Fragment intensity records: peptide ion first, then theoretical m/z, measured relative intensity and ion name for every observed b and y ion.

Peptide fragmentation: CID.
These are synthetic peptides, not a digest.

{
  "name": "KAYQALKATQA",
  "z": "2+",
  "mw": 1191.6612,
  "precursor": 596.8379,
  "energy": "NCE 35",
  "mz_values": [200.139,218.114,259.650,319.161,363.203,390.198,415.740,437.761,488.285,491.261,497.272,518.293,532.790,552.314,562.298,631.377,675.382,702.414,803.477,830.473,874.515,975.562,993.536,1064.573],
  "intensity_values": [20,14,7,11,16,7,9,5,11,14,20,48,16,61,34,32,100,41,34,20,30,45,41,45],
  "ion": ["b(2)","y(2)","y(5)^2","y(3)","b(3)","y(4)","y(8)^2","b(8)^2","b(9)^2","b(4)","y(9)^2","y(5)","y(10)^2","b(10)^2","b(5)","y(6)","b(6)","y(7)","b(7)","y(8)","b(8)","b(9)","y(9)","y(10)"]
}

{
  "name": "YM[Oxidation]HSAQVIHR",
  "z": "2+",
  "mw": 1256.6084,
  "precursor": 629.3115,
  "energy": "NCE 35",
  "mz_values": [311.106,312.178,405.733,425.262,448.165,474.262,524.330,535.197,542.256,547.780,606.234,652.389,723.426,734.293,810.458,833.361,946.445,947.517,1083.504],
  "intensity_values": [9,27,3,26,9,100,16,10,5,10,9,14,27,9,45,9,13,57,10],
  "ion": ["b(2)","y(2)","y(7)^2","y(3)","b(3)","y(8)^2","y(4)","b(4)","b(9)^2","y(9)^2","b(5)","y(5)","y(6)","b(6)","y(7)","b(7)","b(8)","y(8)","b(9)"]
}

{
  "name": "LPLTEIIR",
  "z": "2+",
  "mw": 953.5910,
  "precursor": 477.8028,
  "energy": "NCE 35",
  "mz_values": [175.119,211.144,288.203,324.228,372.734,401.287,421.261,425.276,530.330,554.318,631.377,667.403,744.461,841.514],
  "intensity_values": [1,9,2,4,4,4,100,2,10,2,21,1,22,7],
  "ion": ["y(1)","b(2)","y(2)","b(3)","y(6)^2","y(3)","y(7)^2","b(4)","y(4)","b(5)","y(5)","b(6)","y(6)","y(7)"]
}